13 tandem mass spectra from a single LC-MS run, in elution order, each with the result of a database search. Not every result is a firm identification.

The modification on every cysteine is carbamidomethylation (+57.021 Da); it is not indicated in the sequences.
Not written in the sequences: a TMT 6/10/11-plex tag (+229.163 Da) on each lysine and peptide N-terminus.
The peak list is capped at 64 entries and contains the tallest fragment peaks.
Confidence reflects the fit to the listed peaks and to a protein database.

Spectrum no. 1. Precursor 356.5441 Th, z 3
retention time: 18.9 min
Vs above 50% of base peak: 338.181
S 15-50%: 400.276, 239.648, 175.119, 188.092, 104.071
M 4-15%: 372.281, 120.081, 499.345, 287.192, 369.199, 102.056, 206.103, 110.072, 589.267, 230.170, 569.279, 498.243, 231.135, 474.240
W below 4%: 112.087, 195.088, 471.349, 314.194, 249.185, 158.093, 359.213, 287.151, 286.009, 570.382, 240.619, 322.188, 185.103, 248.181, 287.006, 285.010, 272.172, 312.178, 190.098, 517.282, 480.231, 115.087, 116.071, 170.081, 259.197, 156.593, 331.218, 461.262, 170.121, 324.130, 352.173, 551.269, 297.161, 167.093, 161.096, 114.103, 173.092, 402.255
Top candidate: GLVAEGHR (99%)
Intensity explained: 39% | Neutral mass: 1066.610 Da | Order not shown by the fragments: none
Ion assignments: 175.119 (y1) | 312.178 (y2) | 156.593 (y2^2) | 369.199 (y3) | 185.103 (y3^2) | 498.243 (y4) | 569.279 (y5) | 287.192 (b1) | 400.276 (b2) | 499.345 (b3) | 570.382 (b4) | 158.093 (y1-NH3) | 352.173 (y3-NH3) | 480.231 (y4-H2O) | 240.619 (y4-H2O^2) | 551.269 (y5-H2O) | 259.197 (a1) | 372.281 (a2) | 471.349 (a3) | 324.130 (internal EGH) | 102.056 (Imm-E) | 110.072 (Imm-H) | 112.087 (Imm-R-NH3) | 230.170 (whole tag)

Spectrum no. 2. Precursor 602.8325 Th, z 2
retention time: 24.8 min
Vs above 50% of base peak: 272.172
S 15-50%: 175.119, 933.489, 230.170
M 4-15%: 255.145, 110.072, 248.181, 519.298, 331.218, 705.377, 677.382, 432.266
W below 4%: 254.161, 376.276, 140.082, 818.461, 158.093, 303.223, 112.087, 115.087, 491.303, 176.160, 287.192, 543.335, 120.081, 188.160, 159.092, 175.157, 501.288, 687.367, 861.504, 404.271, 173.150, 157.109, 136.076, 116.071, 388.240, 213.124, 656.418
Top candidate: TTSWLDPR (98%)
Intensity explained: 84% | Neutral mass: 1203.650 Da | Order not shown by the fragments: none
Ion assignments: 175.119 (y1) | 272.172 (y2) | 331.218 (b1) | 432.266 (b2) | 519.298 (b3) | 705.377 (b4) | 818.461 (b5) | 933.489 (b6) | 157.109 (y1-H2O) | 158.093 (y1-NH3) | 254.161 (y2-H2O) | 255.145 (y2-NH3) | 501.288 (b3-H2O) | 687.367 (b4-H2O) | 303.223 (a1) | 404.271 (a2) | 491.303 (a3) | 677.382 (a4) | 112.087 (Imm-R-NH3) | 159.092 (Imm-W) | 230.170 (whole tag)

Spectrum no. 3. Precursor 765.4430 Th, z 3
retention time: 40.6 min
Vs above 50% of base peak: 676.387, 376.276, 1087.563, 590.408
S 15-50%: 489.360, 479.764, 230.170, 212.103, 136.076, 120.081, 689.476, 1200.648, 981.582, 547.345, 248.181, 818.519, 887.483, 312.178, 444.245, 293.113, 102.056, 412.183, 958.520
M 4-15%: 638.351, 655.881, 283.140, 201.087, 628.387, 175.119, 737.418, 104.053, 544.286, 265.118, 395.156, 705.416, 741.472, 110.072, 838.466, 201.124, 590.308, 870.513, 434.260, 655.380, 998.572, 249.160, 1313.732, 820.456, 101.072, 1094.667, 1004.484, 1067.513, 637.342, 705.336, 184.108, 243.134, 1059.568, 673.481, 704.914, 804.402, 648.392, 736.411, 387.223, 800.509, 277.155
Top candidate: FGIEPNAELIYEVTLK (99%)
Intensity explained: 73% | Neutral mass: 2293.307 Da | Order not shown by the fragments: F1-G2, P5-N6
Ion assignments: 376.276 (y1) | 489.360 (y2) | 590.408 (y3) | 689.476 (y4) | 818.519 (y5) | 981.582 (y6) | 1094.667 (y7) | 434.260 (b2) | 547.345 (b3) | 676.387 (b4) | 887.483 (b6) | 958.520 (b7) | 1087.563 (b8) | 1200.648 (b9) | 1313.732 (b10) | 800.509 (y5-H2O) | 648.392 (a4) | 1059.568 (a8) | 184.108 (internal PN-CO) | 201.087 (internal AE) | 201.124 (internal VT) | 212.103 (internal PN) | 243.134 (internal IE) | 249.160 (internal IY-CO) | 265.118 (internal YE-CO) | 277.155 (internal IY) | 283.140 (internal PNA) | 293.113 (internal YE) | 412.183 (internal EPNA) | 638.351 (internal PNAELI) | 102.056 (Imm-E) | 120.081 (Imm-F) | 136.076 (Imm-Y) | 230.170 (whole tag)
Probably mixed in: IVGELEQMVSEDVPLDHR (3+, m/z 765.73): 175.119 (y1) | 312.178 (y2) | 628.387 (b4) | 637.342 (y5) | 736.411 (y6) | 741.472 (b5) | 870.513 (b6) | 998.572 (b7) | 1067.513 (y9)

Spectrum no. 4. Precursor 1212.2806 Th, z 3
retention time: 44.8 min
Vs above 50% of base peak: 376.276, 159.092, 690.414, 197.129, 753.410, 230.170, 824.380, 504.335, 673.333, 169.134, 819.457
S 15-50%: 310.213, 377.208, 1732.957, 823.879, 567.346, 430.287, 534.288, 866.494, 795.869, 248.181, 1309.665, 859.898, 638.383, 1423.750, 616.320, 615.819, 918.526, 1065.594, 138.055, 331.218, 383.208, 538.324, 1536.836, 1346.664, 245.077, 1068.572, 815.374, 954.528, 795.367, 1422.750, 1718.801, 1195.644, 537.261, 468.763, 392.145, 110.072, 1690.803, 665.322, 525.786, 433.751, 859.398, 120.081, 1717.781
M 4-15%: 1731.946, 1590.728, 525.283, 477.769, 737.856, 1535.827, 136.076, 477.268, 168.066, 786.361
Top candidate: TVHADLSNYDEDGAWPVLLDEFVEWQK (99%)
Intensity explained: 84% | Neutral mass: 3633.820 Da | Order not shown by the fragments: P16-V17, D20-E21
Ion assignments: 376.276 (y1) | 504.335 (y2) | 690.414 (y3) | 819.457 (y4) | 918.526 (y5) | 1065.594 (y6) | 1309.665 (y8) | 1422.750 (y9) | 1535.827 (y10) | 1731.946 (y12) | 331.218 (b1) | 430.287 (b2) | 567.346 (b3) | 638.383 (b4) | 753.410 (b5) | 377.208 (b5^2) | 866.494 (b6) | 433.751 (b6^2) | 477.268 (b7^2) | 534.288 (b8^2) | 615.819 (b9^2) | 673.333 (b10^2) | 737.856 (b11^2) | 795.367 (b12^2) | 823.879 (b13^2) | 1717.781 (b14) | 859.398 (b14^2) | 525.283 (b8-H2O^2) | 786.361 (b12-H2O^2) | 169.134 (internal PV-CO) | 197.129 (internal PV) | 245.077 (internal DE) | 310.213 (internal PVL) | 383.208 (internal WPV) | 392.145 (internal DEF) | 538.324 (internal PVLLD) | 110.072 (Imm-H) | 120.081 (Imm-F) | 136.076 (Imm-Y) | 159.092 (Imm-W) | 230.170 (whole tag) | 477.769 (b7^2 iso1) | 525.786 (b8-H2O^2 iso1) | 616.320 (b9^2 iso1) | 795.869 (b12^2 iso1) | 824.380 (b13^2 iso1) | 859.898 (b14^2 iso1) | 1423.750 (y9 iso1) | 1536.836 (y10 iso1)

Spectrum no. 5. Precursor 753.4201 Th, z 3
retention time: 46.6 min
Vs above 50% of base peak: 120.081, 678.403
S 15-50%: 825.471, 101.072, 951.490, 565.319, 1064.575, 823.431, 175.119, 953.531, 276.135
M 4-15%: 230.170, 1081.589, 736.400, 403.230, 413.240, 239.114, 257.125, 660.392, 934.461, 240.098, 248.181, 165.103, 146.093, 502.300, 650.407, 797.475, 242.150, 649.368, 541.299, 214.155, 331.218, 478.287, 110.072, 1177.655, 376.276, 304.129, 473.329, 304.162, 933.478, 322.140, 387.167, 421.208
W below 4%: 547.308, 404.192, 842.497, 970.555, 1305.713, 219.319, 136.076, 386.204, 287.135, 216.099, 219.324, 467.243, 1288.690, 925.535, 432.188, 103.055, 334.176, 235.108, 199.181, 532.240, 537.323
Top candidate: TFSLFQQLIQSSFVVER (99%)
Intensity explained: 86% | Neutral mass: 2257.238 Da | Order not shown by the fragments: none
Ion assignments: 175.119 (y1) | 304.162 (y2) | 403.230 (y3) | 502.300 (y4) | 649.368 (y5) | 736.400 (y6) | 823.431 (y7) | 951.490 (y8) | 1064.575 (y9) | 1177.655 (y10) | 1305.713 (y11) | 331.218 (b1) | 478.287 (b2) | 565.319 (b3) | 678.403 (b4) | 825.471 (b5) | 953.531 (b6) | 1081.589 (b7) | 287.135 (y2-NH3) | 386.204 (y3-NH3) | 933.478 (y8-H2O) | 934.461 (y8-NH3) | 467.243 (y8-H2O^2) | 1288.690 (y11-NH3) | 547.308 (b3-H2O) | 660.392 (b4-H2O) | 537.323 (a3) | 650.407 (a4) | 797.475 (a5) | 925.535 (a6) | 214.155 (internal QL-CO) | 216.099 (internal QS) | 235.108 (internal FS) | 242.150 (internal QL) | 257.125 (internal QQ) | 276.135 (internal FQ) | 304.129 (internal SSF-H2O) | 322.140 (internal SSF) | 334.176 (internal SFV) | 404.192 (internal FQQ) | 421.208 (internal SSFV) | 101.072 (Imm-Q) | 120.081 (Imm-F) | 230.170 (whole tag)

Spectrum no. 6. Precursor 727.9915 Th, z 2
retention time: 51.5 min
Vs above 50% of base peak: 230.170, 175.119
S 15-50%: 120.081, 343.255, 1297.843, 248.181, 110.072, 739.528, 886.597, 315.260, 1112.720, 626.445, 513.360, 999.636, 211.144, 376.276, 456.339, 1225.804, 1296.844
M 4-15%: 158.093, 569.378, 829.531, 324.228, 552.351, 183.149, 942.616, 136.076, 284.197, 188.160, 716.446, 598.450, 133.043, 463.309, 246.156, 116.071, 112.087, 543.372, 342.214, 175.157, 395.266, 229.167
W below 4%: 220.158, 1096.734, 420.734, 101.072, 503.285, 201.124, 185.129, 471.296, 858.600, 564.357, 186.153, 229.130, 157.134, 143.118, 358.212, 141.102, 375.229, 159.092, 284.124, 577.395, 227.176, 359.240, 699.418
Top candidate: LLGLLFPLLAR (99%)
Intensity explained: 71% | Neutral mass: 1453.968 Da | Order not shown by the fragments: P7-L8
Ion assignments: 175.119 (y1) | 246.156 (y2) | 359.240 (y3) | 569.378 (y5) | 716.446 (y6) | 829.531 (y7) | 942.616 (y8) | 999.636 (y9) | 1112.720 (y10) | 343.255 (b1) | 456.339 (b2) | 513.360 (b3) | 626.445 (b4) | 739.528 (b5) | 886.597 (b6) | 1096.734 (b8) | 158.093 (y1-NH3) | 229.130 (y2-NH3) | 342.214 (y3-NH3) | 552.351 (y5-NH3) | 699.418 (y6-NH3) | 315.260 (a1) | 598.450 (a4) | 858.600 (a6) | 157.134 (internal LA-CO) | 183.149 (internal PL-CO) | 185.129 (internal LA) | 211.144 (internal PL) | 227.176 (internal LL) | 284.197 (internal LGL) | 324.228 (internal PLL) | 358.212 (internal LFP) | 395.266 (internal PLLA) | 471.296 (internal LLFP) | 112.087 (Imm-R-NH3) | 120.081 (Imm-F) | 230.170 (whole tag)

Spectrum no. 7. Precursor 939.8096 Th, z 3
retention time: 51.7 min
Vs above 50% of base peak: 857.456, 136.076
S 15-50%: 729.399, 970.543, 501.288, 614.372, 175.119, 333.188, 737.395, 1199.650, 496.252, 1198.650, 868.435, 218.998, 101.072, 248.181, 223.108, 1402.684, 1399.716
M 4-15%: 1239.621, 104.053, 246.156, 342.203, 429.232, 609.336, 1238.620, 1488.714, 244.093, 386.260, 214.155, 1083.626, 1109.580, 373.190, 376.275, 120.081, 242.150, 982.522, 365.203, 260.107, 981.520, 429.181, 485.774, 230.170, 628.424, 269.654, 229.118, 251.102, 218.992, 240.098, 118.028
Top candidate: GVDLDQLLDMSYEQLMQLYSAR (99%)
Intensity explained: 81% | Neutral mass: 2816.407 Da | Order not shown by the fragments: G1-V2, S11-Y12
Ion assignments: 175.119 (y1) | 246.156 (y2) | 333.188 (y3) | 496.252 (y4) | 609.336 (y5) | 737.395 (y6) | 868.435 (y7) | 981.520 (y8) | 1109.580 (y9) | 1238.620 (y10) | 1488.714 (y12) | 386.260 (b2) | 501.288 (b3) | 614.372 (b4) | 729.399 (b5) | 857.456 (b6) | 970.543 (b7) | 1083.626 (b8) | 1198.650 (b9) | 214.155 (internal QL-CO) | 223.108 (internal SY-CO) | 229.118 (internal DL) | 242.150 (internal QL) | 244.093 (internal DQ) | 251.102 (internal SY) | 260.107 (internal MQ) | 342.203 (internal LLD) | 373.190 (internal QLM) | 101.072 (Imm-Q) | 104.053 (Imm-M) | 136.076 (Imm-Y) | 230.170 (whole tag) | 982.522 (y8 iso1) | 1199.650 (b9 iso1)

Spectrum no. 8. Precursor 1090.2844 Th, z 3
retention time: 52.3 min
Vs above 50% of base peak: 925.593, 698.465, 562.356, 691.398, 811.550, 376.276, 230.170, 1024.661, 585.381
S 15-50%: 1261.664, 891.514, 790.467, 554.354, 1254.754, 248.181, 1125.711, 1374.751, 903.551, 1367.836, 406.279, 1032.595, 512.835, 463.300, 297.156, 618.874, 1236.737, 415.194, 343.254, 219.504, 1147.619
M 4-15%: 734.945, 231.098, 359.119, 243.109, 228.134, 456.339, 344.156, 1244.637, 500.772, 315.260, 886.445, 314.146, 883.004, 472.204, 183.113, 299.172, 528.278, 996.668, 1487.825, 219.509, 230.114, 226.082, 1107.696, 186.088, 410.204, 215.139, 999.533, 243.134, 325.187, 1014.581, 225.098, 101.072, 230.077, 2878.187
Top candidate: IIELLNVTELTQNALINDELVEWK (99%)
Intensity explained: 79% | Neutral mass: 3267.831 Da | Order not shown by the fragments: T11-A14
Ion assignments: 376.276 (y1) | 562.356 (y2) | 691.398 (y3) | 790.467 (y4) | 903.551 (y5) | 1032.595 (y6) | 1147.619 (y7) | 1261.664 (y8) | 1374.751 (y9) | 1487.825 (y10) | 343.254 (b1) | 456.339 (b2) | 585.381 (b3) | 698.465 (b4) | 811.550 (b5) | 925.593 (b6) | 1024.661 (b7) | 1125.711 (b8) | 1254.754 (b9) | 1367.836 (b10) | 1014.581 (y6-H2O) | 1244.637 (y8-NH3) | 999.533 (y15-NH3^2) | 1107.696 (b8-H2O) | 1236.737 (b9-H2O) | 315.260 (a1) | 996.668 (a7) | 186.088 (internal NA) | 215.139 (internal LT) | 228.134 (internal LN) | 230.077 (internal ND) | 230.114 (internal TQ) | 231.098 (internal TE) | 243.109 (internal QN) | 243.134 (internal IE) | 299.172 (internal NAL) | 314.146 (internal QNA) | 344.156 (internal TQN) | 359.119 (internal NDE) | 415.194 (internal TQNA) | 472.204 (internal INDE) | 101.072 (Imm-Q) | 230.170 (whole tag)

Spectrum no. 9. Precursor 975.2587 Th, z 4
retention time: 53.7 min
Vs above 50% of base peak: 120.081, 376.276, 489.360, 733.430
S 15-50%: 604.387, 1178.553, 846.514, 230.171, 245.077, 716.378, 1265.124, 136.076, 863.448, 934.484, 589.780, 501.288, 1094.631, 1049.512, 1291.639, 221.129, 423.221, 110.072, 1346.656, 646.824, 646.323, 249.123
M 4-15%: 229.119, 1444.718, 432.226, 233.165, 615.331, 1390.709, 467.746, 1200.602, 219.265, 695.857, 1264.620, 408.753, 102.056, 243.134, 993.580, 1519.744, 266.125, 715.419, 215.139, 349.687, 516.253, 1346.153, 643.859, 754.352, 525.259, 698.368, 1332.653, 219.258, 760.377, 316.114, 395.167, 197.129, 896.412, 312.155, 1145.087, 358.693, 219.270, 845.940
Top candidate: GVDNTFADELVELSTALEHQEYITFLEDLK (99%)
Intensity explained: 78% | Neutral mass: 3897.006 Da | Order not shown by the fragments: G1-D3, L13-E21
Ion assignments: 376.276 (y1) | 489.360 (y2) | 604.387 (y3) | 733.430 (y4) | 846.514 (y5) | 993.580 (y6) | 1094.631 (y7) | 501.288 (b3) | 615.331 (b4) | 716.378 (b5) | 863.448 (b6) | 934.484 (b7) | 1049.512 (b8) | 1178.553 (b9) | 1291.639 (b10) | 1390.709 (b11) | 1519.744 (b12) | 1264.620 (b21^2) | 1346.153 (b22^2) | 715.419 (y4-H2O) | 698.368 (b5-H2O) | 1444.718 (b24-NH3^2) | 197.129 (internal IT-H2O) | 215.139 (internal IT) | 221.129 (internal TF-CO) | 229.119 (internal VE) | 243.134 (internal EL) | 245.077 (internal DE) | 249.123 (internal TF) | 266.125 (internal HQ) | 316.114 (internal ADE) | 395.167 (internal EHQ) | 102.056 (Imm-E) | 110.072 (Imm-H) | 120.081 (Imm-F) | 136.076 (Imm-Y) | 230.171 (whole tag) | 1265.124 (b21^2 iso1) | 1346.656 (b22^2 iso1)

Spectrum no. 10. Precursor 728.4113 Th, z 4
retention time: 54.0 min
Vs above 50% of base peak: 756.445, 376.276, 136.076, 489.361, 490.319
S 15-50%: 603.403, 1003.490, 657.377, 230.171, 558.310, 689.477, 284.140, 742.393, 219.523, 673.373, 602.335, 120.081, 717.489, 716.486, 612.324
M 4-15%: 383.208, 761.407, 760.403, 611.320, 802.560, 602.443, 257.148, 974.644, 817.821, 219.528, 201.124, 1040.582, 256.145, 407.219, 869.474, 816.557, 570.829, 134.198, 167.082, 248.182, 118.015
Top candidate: AVSDASAGDYGSAIETLVTAISLIK (90%)
Intensity explained: 46% | Neutral mass: 2909.616 Da | Order not shown by the fragments: A1-D4, G8-D9, Y10-V18, T19-A20
Ion assignments: 376.276 (y1) | 489.361 (y2) | 602.443 (y3) | 689.477 (y4) | 802.560 (y5) | 974.644 (y7) | 1040.582 (y18^2) | 602.335 (b4) | 673.373 (b5) | 760.403 (b6) | 1003.490 (b9) | 742.393 (b6-H2O) | 201.124 (internal VT) | 136.076 (Imm-Y) | 230.171 (whole tag)
Probably mixed in: VNDVVPWVLDVILNK (3+, m/z 727.78): 490.319 (y2) | 558.310 (b3) | 603.403 (y3) | 657.377 (b4) | 716.486 (y4) | 756.445 (b5)

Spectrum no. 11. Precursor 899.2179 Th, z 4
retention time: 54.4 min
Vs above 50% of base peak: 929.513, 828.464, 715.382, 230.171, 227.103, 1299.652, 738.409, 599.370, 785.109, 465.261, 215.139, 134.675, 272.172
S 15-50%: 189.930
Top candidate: VEQELTPDMLQEWLDELTETLLVVHMPR (60%)
Neutral mass: 3592.842 Da
Ion assignments: 272.172 (y2) | 738.409 (y6) | 715.382 (b4) | 828.464 (b5) | 929.513 (b6) | 215.139 (internal LT) | 230.171 (whole tag)

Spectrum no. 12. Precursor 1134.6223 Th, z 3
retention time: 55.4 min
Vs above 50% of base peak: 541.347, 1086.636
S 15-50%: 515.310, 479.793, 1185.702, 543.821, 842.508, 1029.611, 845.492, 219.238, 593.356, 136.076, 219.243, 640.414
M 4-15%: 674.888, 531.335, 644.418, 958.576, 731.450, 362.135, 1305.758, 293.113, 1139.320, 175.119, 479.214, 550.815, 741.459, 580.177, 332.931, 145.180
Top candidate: STLLSNLAGVYSEVAAYEFTTLTTVPGVIR (90%)
Intensity explained: 60% | Neutral mass: 3400.845 Da | Order not shown by the fragments: S1-L3, Y11-L22, P26-I29
Ion assignments: 175.119 (y1) | 541.347 (y5) | 640.414 (y6) | 741.459 (y7) | 842.508 (y8) | 531.335 (b3) | 644.418 (b4) | 731.450 (b5) | 845.492 (b6) | 958.576 (b7) | 1029.611 (b8) | 1086.636 (b9) | 1185.702 (b10) | 293.113 (internal YE) | 479.214 (internal VYSE) | 136.076 (Imm-Y)

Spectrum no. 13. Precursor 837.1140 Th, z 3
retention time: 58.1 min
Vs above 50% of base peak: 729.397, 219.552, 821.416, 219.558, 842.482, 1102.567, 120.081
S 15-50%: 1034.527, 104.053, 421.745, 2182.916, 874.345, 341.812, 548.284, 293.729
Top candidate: GDVDILMEFLLNVTTAPEFR (90%)
Intensity explained: 63% | Neutral mass: 2508.320 Da | Order not shown by the fragments: G1-I5, M7-E8, F9-L11, N12-V13, T14-A16, P17-R20
Ion assignments: 548.284 (y4) | 821.416 (y7) | 1034.527 (y9) | 729.397 (b5) | 842.482 (b6) | 1102.567 (b8) | 104.053 (Imm-M) | 120.081 (Imm-F)

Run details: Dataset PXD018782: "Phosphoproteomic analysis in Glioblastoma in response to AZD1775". The sample under study is from Homo sapiens. The study characterises how the WEE1 inhibitor AZD1775 changes tyrosine and motif-specific serine/threonine phosphorylation in glioblastoma patient-derived xenograft lines. Tumour tissue samples were TMT-labelled and multiplexed, then phosphopeptides were enriched and measured by LC-MS/MS, so each run holds several treatment conditions. Proteins were cut into peptides with trypsin. MS2 fragmentation method: HCD.